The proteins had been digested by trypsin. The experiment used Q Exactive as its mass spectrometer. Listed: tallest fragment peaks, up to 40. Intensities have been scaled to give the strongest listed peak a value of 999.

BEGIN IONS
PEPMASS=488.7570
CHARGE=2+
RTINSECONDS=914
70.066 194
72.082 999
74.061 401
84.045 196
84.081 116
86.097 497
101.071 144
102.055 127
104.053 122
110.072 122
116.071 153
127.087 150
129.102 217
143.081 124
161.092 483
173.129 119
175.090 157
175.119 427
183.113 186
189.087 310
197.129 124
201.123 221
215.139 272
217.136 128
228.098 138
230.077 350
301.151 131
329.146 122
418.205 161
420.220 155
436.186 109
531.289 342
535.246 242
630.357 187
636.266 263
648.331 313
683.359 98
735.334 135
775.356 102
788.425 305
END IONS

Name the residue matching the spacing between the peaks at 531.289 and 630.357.
gap=99.068; residue=valine (V); residue mass=99.068

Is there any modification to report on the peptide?
No modifications to list.

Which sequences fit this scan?
- TSGTVLQDR, probability 99%

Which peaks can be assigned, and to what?
72.082 -> immonium V | 86.097 -> immonium L/I | 161.092 -> a2 | 175.119 -> y1 | 74.061 -> a1 | 531.289 -> y4 | 189.087 -> b2 | 788.425 -> y7 | 201.123 -> int(TV) | 84.045 -> immonium Q-NH3 | 630.357 -> y5 | 183.113 -> int(TV-H2O) | 418.205 -> y3 | 101.071 -> immonium Q | 228.098 -> b3-H2O | 329.146 -> b4-H2O | 173.129 -> int(TV-CO)

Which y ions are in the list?
y1, y3, y4, y5 and y7.

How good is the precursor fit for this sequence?
Computed m/z 488.7565, giving +0.9 ppm error.

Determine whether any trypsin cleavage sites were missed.
Missed cleavages: none.